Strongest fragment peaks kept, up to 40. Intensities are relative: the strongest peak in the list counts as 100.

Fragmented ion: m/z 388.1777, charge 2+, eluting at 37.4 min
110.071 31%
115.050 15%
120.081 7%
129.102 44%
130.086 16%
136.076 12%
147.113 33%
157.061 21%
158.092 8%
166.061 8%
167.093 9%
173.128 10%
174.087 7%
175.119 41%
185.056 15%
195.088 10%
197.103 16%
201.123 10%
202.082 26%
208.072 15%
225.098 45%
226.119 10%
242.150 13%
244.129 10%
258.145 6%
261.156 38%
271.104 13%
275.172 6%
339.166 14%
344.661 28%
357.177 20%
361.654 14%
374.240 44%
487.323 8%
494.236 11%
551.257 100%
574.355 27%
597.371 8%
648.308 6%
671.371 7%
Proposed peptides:
* SHGFGDR (0.95)
Chemical formula: C32H46N12O11 | Theoretical neutral mass: 774.3409 Da | Precursor error: -0.1 ppm | Cleavages seen: 4 of 6 | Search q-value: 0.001 | From protein: ATP-binding cassette domain-containing protein (GQ588_08455, A0A857DJJ2) | Protein's organism: Dehalobacter restrictus
Fragment assignments: 110.07 (Imm-H) | 120.08 (Imm-F) | 158.09 (y1-NH3) | 175.12 (y1) | 197.10 (a2) | 225.10 (b2) | 344.66 (y6 2+) | 494.24 (y4) | 551.26 (y5)

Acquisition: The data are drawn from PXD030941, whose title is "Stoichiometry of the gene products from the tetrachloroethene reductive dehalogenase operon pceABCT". Organism(s): Dehalobacter restrictus. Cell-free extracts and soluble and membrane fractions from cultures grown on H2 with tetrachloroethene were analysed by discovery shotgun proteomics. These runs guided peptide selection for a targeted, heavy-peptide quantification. Proteins were digested with trypsin. MS/MS on Orbitrap Exploris 480, fragmentation by HCD.